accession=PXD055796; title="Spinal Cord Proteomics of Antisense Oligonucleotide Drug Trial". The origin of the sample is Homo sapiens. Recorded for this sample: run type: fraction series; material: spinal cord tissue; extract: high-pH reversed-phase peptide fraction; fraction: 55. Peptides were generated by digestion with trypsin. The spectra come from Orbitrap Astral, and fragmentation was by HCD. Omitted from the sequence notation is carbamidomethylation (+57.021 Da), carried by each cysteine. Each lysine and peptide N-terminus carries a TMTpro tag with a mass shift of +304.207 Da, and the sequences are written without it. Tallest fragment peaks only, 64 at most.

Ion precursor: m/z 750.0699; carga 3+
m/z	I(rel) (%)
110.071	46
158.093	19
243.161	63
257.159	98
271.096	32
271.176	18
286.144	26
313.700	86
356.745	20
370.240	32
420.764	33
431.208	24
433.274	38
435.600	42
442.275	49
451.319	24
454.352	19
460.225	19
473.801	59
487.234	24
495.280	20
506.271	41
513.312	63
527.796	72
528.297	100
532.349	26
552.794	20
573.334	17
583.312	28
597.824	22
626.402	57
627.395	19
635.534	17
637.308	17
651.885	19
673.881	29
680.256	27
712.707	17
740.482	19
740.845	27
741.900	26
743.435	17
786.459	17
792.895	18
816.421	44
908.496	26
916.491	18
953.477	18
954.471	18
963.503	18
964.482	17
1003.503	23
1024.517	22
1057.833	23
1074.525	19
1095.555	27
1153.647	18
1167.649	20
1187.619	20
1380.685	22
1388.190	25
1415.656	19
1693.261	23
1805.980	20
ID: HALLEADVAAHQDRIDGI, probability 99%
Mods: only the fixed ones
Elemental formula: C91[13C]7H159N27[15N]2O31
Calculated monoisotopic mass: 2247.1932 Da
Explained intensity: 38%
Backbone bonds with an ion: 12 of 17
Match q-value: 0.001
Species: Homo sapiens
Peptide ends: one end was not made by the enzyme
Stretches of unproven order: A6-D7, Q12-D13, I15-I18
Peaks accounted for:
- 110.071: imm. H
- 257.159: b2++
- 286.144: y3-H2O
- 313.700: b3++
- 370.240: b4++
- 442.275: b1
- 513.312: b2
- 527.796: b7++
- 573.334: y5
- 597.824: y11++
- 626.402: b3
- 816.421: y7
- 916.491: b14++
- 953.477: y8
- 1024.517: y9
- 1095.555: y10
- 1153.647: b8
- 1380.685: y13